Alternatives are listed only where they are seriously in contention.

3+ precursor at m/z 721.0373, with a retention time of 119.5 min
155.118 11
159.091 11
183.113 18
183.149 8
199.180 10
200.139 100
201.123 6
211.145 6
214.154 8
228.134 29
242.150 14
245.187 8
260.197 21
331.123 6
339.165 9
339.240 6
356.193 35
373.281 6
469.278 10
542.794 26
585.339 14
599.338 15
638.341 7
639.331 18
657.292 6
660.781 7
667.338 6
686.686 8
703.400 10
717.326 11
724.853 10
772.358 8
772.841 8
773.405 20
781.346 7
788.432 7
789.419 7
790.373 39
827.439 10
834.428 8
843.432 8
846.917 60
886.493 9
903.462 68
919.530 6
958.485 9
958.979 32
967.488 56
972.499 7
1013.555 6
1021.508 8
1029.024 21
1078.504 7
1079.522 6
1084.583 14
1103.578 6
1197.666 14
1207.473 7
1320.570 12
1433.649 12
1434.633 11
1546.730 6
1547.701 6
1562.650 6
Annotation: 200.139 = a2, 214.154 = internal LQ-CO, 228.134 = b2, 242.150 = internal LQ, 260.197 = y2, 331.123 = internal SQD, 339.165 = b3-NH3, 356.193 = b3, 373.281 = y3, 469.278 = b4, 599.338 = y5-NH3, 667.338 = y11++, 703.400 = y6, 724.853 = y12++, 790.373 = y13++, 834.428 = y7, 846.917 = y14++, 903.462 = y15++, 958.485 = y16-H2O++, 958.979 = y16-NH3++, 967.488 = y16++, 1078.504 = y9
Assignment: NLQLLMDRVDEMSQDIIK
Confidence: 99%
Mods: none | Molecular formula: C91H157N25O31S2 | Calculated monoisotopic mass: 2160.0919 Da | Precursor mass error: -0.8 ppm | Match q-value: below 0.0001 | Order taken from the database: N1-L2, R8-V9, D10-E11, S13-D15, I17-K18

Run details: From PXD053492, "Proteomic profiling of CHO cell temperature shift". Sample source (organism): Cricetulus griseus. The sample: strain: CHO-K1 (monoclonal antibody producing); material: cells; medium: SFM-II; treatment: temperature shift to 31 °C. Protease: trypsin. These are HCD spectra acquired on Orbitrap Eclipse.